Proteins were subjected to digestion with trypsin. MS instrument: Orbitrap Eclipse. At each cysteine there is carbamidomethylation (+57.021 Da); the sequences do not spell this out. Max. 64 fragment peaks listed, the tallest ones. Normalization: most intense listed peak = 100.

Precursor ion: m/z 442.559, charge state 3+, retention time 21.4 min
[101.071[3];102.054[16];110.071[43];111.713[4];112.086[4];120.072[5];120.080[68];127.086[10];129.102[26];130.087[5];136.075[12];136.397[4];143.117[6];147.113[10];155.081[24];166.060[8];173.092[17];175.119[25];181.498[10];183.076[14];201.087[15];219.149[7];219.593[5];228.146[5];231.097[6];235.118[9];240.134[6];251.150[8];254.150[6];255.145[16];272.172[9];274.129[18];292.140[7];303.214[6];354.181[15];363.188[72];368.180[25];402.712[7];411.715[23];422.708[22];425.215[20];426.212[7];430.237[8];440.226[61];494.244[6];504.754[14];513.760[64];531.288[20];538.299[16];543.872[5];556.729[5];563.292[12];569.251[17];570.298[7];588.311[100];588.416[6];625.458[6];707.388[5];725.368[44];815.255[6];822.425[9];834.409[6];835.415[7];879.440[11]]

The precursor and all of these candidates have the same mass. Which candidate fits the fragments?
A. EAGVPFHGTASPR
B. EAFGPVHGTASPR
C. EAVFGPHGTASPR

C (EAVFGPHGTASPR).

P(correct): 0.99
Peak assignments:
- 588.311: y6
- 363.188: y7^2
- 120.080: immonium F
- 513.760: y10^2
- 440.226: y9^2
- 725.368: y7
- 110.071: immonium H
- 175.119: y1
- 155.081: internal GP
- 411.715: y8^2
- 531.288: y5
- 173.092: a2
- 255.145: y2-NH3
- 102.054: a1
- 201.087: b2
- 354.181: y7-H2O^2
- 504.754: y10-H2O^2
- 183.076: b2-H2O
- 563.292: y11^2
- 879.440: y9
- 127.086: internal GP-CO
- 235.118: internal PH
- 822.425: y8
- 272.172: y2
- 430.237: y4
- 570.298: y6-H2O
- 292.140: internal GPH
- 402.712: y8-H2O^2
- 112.086: immonium R-NH3